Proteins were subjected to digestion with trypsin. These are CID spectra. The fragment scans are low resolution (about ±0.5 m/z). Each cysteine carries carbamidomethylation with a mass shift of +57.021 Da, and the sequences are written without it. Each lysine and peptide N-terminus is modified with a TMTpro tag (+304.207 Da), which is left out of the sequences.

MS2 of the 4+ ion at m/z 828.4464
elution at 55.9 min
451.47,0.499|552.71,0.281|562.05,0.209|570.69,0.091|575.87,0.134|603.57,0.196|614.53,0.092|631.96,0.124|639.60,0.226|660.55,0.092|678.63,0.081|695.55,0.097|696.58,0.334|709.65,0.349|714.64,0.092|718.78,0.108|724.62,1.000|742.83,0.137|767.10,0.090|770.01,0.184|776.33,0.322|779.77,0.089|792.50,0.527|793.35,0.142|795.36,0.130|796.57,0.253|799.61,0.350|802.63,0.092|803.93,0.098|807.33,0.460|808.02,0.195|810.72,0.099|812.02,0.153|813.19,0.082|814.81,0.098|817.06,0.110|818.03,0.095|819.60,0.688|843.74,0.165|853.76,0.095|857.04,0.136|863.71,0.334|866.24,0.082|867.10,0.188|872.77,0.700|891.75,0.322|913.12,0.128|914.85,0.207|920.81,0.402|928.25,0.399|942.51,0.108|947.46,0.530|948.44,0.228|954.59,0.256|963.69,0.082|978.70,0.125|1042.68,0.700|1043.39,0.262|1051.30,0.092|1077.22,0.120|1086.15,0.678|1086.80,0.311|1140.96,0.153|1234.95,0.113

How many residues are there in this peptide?
Length: 23 residues.

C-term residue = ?
Lysine (K)

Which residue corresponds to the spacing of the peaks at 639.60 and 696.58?
For a gap of 56.98, the match is glycine (G), with residue mass 57.02.

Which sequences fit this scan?
NSESESNKVAAETQSPSLFGSTK 0.99

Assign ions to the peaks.
y1 at 451.47, y3 at 639.60, y4 at 696.58, y5 at 843.74, y8 at 1140.96, y9^2 at 614.53, b11^2 at 863.71, b12^2 at 928.25, b13^2 at 978.70, b14^2 at 1042.68, b15^2 at 1086.15, b18^2 at 1234.95, y10^2 or y4-18 at 678.63

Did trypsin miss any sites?
Total missed: 1 (after K8).

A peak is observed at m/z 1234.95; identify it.
The signal at m/z 1234.95 is annotated b18^2: the first 18 residues (NSESESNKVAAETQSPSL), charge 2+.